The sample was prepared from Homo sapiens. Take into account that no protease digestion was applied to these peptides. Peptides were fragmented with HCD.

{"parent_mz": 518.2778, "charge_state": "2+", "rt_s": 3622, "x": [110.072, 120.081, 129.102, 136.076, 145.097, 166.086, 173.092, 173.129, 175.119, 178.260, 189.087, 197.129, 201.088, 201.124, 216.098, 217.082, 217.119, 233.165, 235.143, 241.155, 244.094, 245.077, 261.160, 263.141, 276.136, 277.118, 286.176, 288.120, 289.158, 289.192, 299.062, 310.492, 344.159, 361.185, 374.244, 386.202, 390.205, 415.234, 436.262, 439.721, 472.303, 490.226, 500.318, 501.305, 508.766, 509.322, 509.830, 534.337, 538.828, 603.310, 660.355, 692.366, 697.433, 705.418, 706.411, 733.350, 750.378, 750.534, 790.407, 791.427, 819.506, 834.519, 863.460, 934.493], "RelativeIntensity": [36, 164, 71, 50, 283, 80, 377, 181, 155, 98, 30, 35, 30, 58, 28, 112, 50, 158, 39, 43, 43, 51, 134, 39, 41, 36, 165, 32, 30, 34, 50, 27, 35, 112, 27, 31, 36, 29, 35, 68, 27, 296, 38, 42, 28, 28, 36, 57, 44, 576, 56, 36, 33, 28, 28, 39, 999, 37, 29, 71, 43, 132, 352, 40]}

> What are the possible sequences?
TAIFIEADR [0.99]

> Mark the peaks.
120.081 Imm-F; 145.097 a2; 173.092 b2; 175.119 y1; 201.088 EA internal; 233.165 IF-CO internal; 261.160 IF internal; 286.176 b3; 344.159 y3-NH3; 361.185 y3; 374.244 IFI internal; 390.205 FIE internal; 415.234 b4-H2O; 490.226 y4; 603.310 y5; 733.350 y6-NH3; 750.378 y6; 863.460 y7; 934.493 y8

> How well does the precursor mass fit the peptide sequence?
The deviation from the calculated m/z of 518.2771 is +1.3 ppm.

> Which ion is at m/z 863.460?
The peak at m/z 863.460 is y7: the last 7 residues (IFIEADR), charge 1+.

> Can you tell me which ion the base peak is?
The ion y6 accounts for m/z 750.378: the last 6 residues (FIEADR), charge 1+.